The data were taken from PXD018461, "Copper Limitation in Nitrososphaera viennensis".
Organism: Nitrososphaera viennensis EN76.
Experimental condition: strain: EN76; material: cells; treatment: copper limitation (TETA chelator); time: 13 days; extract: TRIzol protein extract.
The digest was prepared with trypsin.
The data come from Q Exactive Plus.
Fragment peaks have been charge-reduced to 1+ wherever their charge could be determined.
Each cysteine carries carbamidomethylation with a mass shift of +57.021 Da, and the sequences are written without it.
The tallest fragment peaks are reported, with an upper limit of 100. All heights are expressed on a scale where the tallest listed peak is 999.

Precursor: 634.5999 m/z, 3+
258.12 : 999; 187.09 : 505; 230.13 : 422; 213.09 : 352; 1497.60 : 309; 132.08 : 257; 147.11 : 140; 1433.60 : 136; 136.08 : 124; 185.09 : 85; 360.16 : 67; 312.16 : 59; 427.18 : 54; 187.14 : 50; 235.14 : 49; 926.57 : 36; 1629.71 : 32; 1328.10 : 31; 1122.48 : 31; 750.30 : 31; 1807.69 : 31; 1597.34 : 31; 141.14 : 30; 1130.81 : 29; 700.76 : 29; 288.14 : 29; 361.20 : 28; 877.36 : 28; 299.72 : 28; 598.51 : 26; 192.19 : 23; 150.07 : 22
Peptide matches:
1. AWFPDVDEM(+15.99)MRDMDK 25%
2. AWFPDVDEMM(+15.99)RDMDK 20%
3. AWFPDVDEMMRDM(+15.99)DK 15%
4. anything else 40%
Too few site-determining ions to place the modification firmly.
Interpreted peaks (first sequence): 147.11 y1, 1497.60 y12, 258.12 b2, 1433.60 y12-CH4SO, 230.13 a2, 185.09 internal PD-CO, 213.09 internal PD, 312.16 internal PDV, 360.16 internal FPD, 427.18 internal PDVD